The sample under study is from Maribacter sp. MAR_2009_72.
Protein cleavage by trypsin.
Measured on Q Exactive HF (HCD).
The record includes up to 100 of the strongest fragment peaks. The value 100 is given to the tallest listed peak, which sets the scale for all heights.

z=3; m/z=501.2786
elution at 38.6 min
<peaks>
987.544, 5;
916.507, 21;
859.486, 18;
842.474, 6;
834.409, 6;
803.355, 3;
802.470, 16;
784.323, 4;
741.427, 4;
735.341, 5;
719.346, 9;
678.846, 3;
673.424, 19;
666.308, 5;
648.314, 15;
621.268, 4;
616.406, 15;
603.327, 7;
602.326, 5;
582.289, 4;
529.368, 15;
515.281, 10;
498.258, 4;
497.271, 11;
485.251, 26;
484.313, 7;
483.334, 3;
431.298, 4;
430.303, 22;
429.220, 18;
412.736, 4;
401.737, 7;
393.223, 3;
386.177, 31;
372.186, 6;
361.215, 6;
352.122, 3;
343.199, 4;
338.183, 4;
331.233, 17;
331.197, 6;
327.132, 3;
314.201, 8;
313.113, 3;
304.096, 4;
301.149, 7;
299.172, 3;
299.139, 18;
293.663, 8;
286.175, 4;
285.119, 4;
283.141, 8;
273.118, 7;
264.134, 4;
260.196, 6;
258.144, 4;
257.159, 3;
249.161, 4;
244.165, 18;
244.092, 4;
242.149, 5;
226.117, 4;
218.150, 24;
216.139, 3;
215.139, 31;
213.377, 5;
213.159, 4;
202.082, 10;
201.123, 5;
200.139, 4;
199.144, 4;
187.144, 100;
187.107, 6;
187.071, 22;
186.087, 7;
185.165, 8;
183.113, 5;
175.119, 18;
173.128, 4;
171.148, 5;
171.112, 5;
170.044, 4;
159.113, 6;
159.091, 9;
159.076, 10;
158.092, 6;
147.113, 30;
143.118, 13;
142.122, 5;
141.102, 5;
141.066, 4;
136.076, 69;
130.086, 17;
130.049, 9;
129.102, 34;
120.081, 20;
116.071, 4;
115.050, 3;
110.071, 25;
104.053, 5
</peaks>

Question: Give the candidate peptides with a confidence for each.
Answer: TIVSNAGGEGSVVIAK
ID confidence: 0.99

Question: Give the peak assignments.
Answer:
129.102: y1-H2O
130.086: y1-NH3
147.113: y1
186.087: AGG internal
187.144: a2
200.139: y2-H2O
201.123: y2-NH3
215.139: b2
218.150: y2
244.092: GGE internal
273.118: SNA internal
283.141: VSN-H2O internal
286.175: SVV internal
301.149: VSN internal
331.233: y3
343.199: GSVV internal
372.186: VSNA internal
393.223: y8-NH3(2+)
401.737: y8(2+)
430.303: y4
497.271: b5-H2O
498.258: b5-NH3
515.281: b5
529.368: y5
616.406: y6
673.424: y7
802.470: y8
859.486: y9
916.507: y10
987.544: y11